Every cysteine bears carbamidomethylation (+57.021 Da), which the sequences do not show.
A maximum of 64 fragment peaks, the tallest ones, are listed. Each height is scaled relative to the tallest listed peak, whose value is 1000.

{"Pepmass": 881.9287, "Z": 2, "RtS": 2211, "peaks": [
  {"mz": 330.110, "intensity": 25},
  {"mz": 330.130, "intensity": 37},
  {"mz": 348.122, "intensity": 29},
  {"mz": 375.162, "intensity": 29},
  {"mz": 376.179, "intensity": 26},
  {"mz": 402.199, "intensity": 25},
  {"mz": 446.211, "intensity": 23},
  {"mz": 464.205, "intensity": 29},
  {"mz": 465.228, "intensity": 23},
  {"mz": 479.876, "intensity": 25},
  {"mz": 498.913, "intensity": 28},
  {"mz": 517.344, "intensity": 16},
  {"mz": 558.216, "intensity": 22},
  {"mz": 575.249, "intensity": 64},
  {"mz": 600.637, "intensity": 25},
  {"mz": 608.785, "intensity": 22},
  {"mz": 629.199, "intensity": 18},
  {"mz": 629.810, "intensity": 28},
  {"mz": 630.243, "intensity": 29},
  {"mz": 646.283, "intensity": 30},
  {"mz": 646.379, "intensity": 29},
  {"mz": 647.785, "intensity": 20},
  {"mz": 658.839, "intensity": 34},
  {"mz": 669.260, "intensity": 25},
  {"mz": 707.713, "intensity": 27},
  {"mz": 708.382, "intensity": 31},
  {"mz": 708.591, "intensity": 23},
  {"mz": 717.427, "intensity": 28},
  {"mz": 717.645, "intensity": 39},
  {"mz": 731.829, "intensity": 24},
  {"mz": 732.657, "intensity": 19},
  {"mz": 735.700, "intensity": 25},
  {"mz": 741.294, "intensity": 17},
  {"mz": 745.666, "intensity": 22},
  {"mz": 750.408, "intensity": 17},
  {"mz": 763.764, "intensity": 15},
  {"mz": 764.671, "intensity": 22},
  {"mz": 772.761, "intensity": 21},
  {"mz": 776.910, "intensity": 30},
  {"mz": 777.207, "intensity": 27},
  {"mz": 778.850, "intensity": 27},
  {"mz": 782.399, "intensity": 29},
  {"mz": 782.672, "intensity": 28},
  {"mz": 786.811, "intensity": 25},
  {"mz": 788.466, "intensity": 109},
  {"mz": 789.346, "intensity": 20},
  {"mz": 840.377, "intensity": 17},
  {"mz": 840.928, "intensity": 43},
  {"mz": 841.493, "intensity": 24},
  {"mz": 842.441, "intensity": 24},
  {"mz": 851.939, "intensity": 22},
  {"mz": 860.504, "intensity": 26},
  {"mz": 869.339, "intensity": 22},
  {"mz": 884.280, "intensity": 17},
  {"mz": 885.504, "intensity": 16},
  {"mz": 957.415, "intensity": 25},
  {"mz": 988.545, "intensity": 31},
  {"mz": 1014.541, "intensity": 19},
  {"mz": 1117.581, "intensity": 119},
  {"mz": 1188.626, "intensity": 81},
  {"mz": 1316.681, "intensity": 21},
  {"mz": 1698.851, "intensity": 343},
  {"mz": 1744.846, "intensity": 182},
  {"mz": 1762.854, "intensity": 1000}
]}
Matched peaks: 330.11 is b3-H2O; 330.13 is internal-AEE; 348.12 is b3; 517.34 is y4; 558.22 is b5-NH3; 575.25 is b5; 646.28 is b6; 646.38 is y5; 658.84 is y12^2; 708.38 is y13^2; 717.43 is y6; 788.47 is y7; 840.38 is b8-CH4SO; 841.49 is y8-H2O; 957.42 is b9-H2O; 988.55 is y9; 1117.58 is y10; 1188.63 is y11; 1316.68 is y12; 1762.85 is parent
Call: EAM[Oxidation]VQAEEAAAEITRK
Certainty: secure, 99%
Error: -7.9 ppm | Share of listed intensity explained: 53% | Protein: Nucleolar protein 56 (NOP56, Q3SZ63) | Protein positions: 423-438 | Protein's organism: Bos taurus | Order not shown by the fragments: E1-M3, E8-A9, I13-K16

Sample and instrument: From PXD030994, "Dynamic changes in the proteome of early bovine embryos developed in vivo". The sample material stems from Bos taurus. The study follows proteome changes across preimplantation development of bovine embryos produced in vivo in superovulated, inseminated donor cows. Pools of embryos at successive stages (8-12 cell, morula, compact morula, blastocyst in these runs) were compared by label-free spectral counting, with pairwise comparisons between consecutive stages. Sample conditions: strain: Holstein (donor dams); material: pooled embryos; setting: developed in vivo; time: blastocyst. Enzyme used for proteolysis: trypsin. Source instrument: timsTOF Pro.